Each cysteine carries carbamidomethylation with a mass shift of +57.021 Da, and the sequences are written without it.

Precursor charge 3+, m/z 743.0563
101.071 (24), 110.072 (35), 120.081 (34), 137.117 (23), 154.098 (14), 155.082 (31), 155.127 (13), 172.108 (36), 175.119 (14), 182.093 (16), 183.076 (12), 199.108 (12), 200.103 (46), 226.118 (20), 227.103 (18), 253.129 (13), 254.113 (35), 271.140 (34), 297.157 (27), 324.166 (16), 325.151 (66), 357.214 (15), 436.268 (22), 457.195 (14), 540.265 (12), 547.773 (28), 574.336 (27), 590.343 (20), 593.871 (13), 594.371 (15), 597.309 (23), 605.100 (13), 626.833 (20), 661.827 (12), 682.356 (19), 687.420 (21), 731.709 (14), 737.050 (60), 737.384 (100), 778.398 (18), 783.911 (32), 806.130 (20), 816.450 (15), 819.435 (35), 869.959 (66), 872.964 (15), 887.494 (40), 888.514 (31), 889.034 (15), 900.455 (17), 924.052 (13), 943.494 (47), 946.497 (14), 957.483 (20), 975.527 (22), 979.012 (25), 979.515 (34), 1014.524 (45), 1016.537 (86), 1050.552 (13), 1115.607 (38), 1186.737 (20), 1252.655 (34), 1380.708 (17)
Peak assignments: 175.119 = y1 +R, 574.336 = y5, 687.420 = y6 +L, 816.450 = y7 +E, 887.494 = y8 +A, 1016.537 = y9 +E, 1115.607 = y10 +V, 1252.655 = y11 +H, 626.833 = y11++, 1380.708 = y12 +Q, 783.911 = y14++ +SV, 819.435 = y15++ +A, 869.959 = y16++ +T, 943.494 = y17++ +F, 979.012 = y18++ +A, 1014.524 = y19++ +A, 200.103 = b2 +QA, 271.140 = b3 +A, 682.356 = y12-NH3++, 182.093 = b2-H2O, 183.076 = b2-NH3, 253.129 = b3-H2O, 254.113 = b3-NH3, 324.166 = b4-H2O, 325.151 = b4-NH3, 957.483 = b10-H2O, 547.773 = b11-H2O++, 597.309 = b12-H2O++, 661.827 = b13-H2O++, 101.071 = a1, 172.108 = a2, 737.050 = precursor-H2O+++, 737.384 = precursor-NH3+++, 110.072 = immonium H, 120.081 = immonium F, 979.515 = y18++ iso1
ID: QAAAFTASVQHVEAELSAQIR
Probability correct: 0.99
Runners-up: none in contention
Modified residues: none
Chemical formula: C96H155N29O32
Theoretical neutral mass: 2226.1393 Da
Precursor error: +3.5 ppm
Taxon: Homo sapiens
Precursor neutral mass: 2226.147 Da
Stretches of unproven order: Q1-A2, S8-V9, S17-I20

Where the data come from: The sample material stems from Homo sapiens. The sample: extract: whole proteome; method: triplex SILAC (light/medium/heavy), basic reversed-phase fractionation, Q Exactive; silac mix: light DMSO, medium lenalidomide 1 uM, heavy lenalidomide 10 uM; fraction: 10. Proteins were cut into peptides with trypsin. Acquired with HCD fragmentation.